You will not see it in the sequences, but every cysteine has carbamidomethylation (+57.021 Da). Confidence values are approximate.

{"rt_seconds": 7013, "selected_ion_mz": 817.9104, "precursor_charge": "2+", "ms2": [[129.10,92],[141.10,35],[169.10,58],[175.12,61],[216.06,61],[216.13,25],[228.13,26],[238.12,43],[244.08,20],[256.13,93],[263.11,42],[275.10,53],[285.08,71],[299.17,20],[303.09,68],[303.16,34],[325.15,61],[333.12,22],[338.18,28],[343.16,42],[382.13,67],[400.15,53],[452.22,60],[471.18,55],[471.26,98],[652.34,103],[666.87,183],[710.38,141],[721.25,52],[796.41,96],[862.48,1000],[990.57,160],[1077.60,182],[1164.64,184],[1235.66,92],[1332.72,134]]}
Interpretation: (carb)-GDSPASSKPISINYR
ID confidence: very likely
Chemical formula: C69H111N21O25; Error: +0.2 ppm; Matched intensity: 89%; Bonds covered: 11 of 14; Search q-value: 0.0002; Protein: Fibronectin (FN1, P02751); Location: 1616-1630; Observed mass: 1633.806 Da
Peak annotations: 141.10 = int PA-28, 169.10 = int PA, 175.12 = y1, 216.06 = b2, 216.13 = int SK, 228.13 = int IN, 238.12 = int SPA-18, 256.13 = int SPA, 275.10 = a3, 285.08 = b3-18, 303.09 = b3, 303.16 = int SSK, 338.18 = y2, 343.16 = int SPAS, 382.13 = b4-18, 400.15 = b4, 452.22 = y3, 471.18 = b5, 471.26 = int PASSK, 652.34 = y5, 666.87 = y12(2+), 710.38 = y13(2+), 862.48 = y7, 990.57 = y8, 1077.60 = y9, 1164.64 = y10, 1235.66 = y11, 1332.72 = y12

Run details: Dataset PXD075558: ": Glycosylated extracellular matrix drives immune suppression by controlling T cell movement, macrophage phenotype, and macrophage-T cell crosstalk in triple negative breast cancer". Derived from Homo sapiens. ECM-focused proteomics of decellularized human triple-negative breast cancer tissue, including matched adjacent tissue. Proteins were subjected to digestion with trypsin. Acquired on Q Exactive.